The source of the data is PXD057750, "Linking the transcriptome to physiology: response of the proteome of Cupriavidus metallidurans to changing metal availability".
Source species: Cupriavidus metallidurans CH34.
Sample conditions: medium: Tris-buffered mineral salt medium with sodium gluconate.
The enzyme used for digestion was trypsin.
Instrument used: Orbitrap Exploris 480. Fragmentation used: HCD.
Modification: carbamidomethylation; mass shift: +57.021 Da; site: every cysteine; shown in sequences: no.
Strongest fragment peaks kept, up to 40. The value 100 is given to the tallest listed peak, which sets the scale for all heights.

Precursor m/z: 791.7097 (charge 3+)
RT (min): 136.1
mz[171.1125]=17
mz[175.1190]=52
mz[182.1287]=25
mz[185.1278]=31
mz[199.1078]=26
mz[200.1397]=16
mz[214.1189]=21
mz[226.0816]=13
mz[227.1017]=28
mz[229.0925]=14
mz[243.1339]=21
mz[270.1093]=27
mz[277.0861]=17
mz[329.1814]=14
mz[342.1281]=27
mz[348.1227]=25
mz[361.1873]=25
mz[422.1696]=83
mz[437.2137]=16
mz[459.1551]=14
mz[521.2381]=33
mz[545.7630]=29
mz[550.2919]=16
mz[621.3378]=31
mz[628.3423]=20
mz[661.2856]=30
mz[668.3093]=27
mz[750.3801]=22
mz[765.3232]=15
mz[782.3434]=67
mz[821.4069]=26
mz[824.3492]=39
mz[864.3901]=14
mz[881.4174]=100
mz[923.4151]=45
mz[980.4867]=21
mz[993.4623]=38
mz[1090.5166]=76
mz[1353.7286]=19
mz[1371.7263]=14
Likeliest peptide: LAEM(ox)EAYVLENNVVNFVCDK
Probability correct: 0.99
Next best: none
Modifications: oxidation on M4
Molecular formula: C103H161N25O35S2
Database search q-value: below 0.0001
Labelled peaks: 422.1696 is y3 +CDK, 521.2381 is y4 +V, 668.3093 is y5 +F, 782.3434 is y6 +N, 881.4174 is y7 +V, 980.4867 is y8 +V, 185.1278 is b2 +LA, 661.2856 is b6, 824.3492 is b7 +Y, 923.4151 is b8 +V, 765.3232 is y6-NH3, 864.3901 is y7-NH3, 214.1189 is NV internal, 229.0925 is NN internal, 243.1339 is LE internal, 277.0861 is EM(ox) internal, 348.1227 is AEM(ox) internal, 361.1873 is VNF internal
Looks chimeric with: AITGVWLAPEDEPGDAEALFDR (3+), giving 175.1190 is y1, 437.2137 is y3, 621.3378 is y5, 628.3423 is b6, 750.3801 is y6, 993.4623 is y9, 1090.5166 is y10